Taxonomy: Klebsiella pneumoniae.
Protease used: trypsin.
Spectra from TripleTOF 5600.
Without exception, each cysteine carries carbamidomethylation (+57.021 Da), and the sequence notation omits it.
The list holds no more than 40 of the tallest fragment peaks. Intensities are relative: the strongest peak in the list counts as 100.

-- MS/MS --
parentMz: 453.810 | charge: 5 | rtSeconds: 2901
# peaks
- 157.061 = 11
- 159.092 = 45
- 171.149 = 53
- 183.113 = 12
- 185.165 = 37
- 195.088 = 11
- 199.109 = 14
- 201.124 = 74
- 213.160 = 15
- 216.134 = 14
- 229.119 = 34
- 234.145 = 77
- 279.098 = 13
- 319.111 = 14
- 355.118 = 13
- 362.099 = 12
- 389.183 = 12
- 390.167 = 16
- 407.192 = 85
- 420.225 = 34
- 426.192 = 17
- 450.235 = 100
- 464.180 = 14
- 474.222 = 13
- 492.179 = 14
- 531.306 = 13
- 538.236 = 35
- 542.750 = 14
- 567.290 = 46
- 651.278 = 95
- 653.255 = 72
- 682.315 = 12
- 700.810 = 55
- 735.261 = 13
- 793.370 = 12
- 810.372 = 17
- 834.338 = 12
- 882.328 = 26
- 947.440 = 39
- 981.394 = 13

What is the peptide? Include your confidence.
#1 KYDMDLVVCGHHQDFWSK [99%]

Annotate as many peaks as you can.
234.145 y2 | 420.225 y3 | 567.290 y4 | 682.315 y5 | 810.372 y6 | 947.440 y7 | 474.222 y7(2+) | 542.750 y8(2+) | 651.278 y10(2+) | 700.810 y11(2+) | 407.192 b3 | 538.236 b4 | 653.255 b5 | 216.134 y2-H2O | 389.183 b3-H2O | 390.167 b3-NH3 | 185.165 int(LV-CO) | 195.088 int(GH) | 201.124 int(DL-CO) | 213.160 int(LV) | 229.119 int(DL) | 279.098 int(YD) | 355.118 int(CGH) | 362.099 int(DMD) | 492.179 int(CGHH) | 159.092 Imm-W

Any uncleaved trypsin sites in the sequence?
1; cleavage was missed after K1.

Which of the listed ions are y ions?
y2, y3, y4, y5, y6, y7, y8, y10 and y11.

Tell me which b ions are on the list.
b3, b4 and b5.